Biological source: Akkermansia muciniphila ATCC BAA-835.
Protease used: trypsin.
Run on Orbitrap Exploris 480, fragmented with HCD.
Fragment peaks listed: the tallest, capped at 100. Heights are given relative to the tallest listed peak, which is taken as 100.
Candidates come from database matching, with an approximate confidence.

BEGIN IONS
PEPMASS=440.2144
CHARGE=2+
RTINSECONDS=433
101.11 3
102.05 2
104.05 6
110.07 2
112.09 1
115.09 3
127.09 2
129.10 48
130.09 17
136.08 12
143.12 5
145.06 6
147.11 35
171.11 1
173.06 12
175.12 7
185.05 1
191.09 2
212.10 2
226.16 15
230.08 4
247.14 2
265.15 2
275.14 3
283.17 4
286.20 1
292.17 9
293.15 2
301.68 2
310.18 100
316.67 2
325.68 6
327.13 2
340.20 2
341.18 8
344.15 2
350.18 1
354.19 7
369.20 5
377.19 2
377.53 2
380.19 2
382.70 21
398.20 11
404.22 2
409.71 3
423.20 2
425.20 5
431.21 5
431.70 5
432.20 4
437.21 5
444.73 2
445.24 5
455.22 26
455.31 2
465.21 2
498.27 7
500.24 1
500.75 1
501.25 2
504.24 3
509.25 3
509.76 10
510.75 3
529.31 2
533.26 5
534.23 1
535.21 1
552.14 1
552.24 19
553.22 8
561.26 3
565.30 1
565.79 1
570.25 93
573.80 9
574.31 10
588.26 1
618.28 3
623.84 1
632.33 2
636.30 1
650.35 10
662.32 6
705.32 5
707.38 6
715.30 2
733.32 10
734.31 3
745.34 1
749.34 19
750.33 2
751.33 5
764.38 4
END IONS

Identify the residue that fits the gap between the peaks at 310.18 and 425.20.
It works out to 115.02, which fits aspartate (D) (residue mass 115.03).

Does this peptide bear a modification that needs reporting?
No reportable modification.

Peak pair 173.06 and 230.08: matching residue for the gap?
The step is 57.02; glycine (G) has residue mass 57.02 and matches it.

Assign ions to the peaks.
* 147.11 = y(1) +K
* 310.18 = y(2) +Y
* 425.20 = y(3) +D
* 650.35 = y(5) +PK
* 325.68 = y(5)²⁺
* 707.38 = y(6) +G
* 354.19 = y(6)²⁺
* 382.70 = y(7)²⁺ +G
* 173.06 = b(2) +DG
* 230.08 = b(3) +G
* 327.13 = b(4) +P
* 455.22 = b(5) +K
* 570.25 = b(6) +D
* 733.32 = b(7) +Y
* 129.10 = y(1)-H2O
* 130.09 = y(1)-NH3
* 292.17 = y(2)-H2O
* 293.15 = y(2)-NH3
* 316.67 = y(5)-H2O²⁺
* 437.21 = b(5)-H2O
* 552.24 = b(6)-H2O
* 553.22 = b(6)-NH3
* 715.30 = b(7)-H2O
* 145.06 = a(2)
* 705.32 = a(7)
* 431.21 = prec-H2O²⁺
* 431.70 = prec-NH3²⁺
* 212.10 = int. GGP
* 226.16 = int. PK
* 283.17 = int. GPK
* 340.20 = int. GGPK
* 341.18 = int. PKD
* 398.20 = int. GPKD
* 504.24 = int. PKDY
* 101.11 = imm. K
* 136.08 = imm. Y

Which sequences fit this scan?
DGGPKDYK (secure, 99%)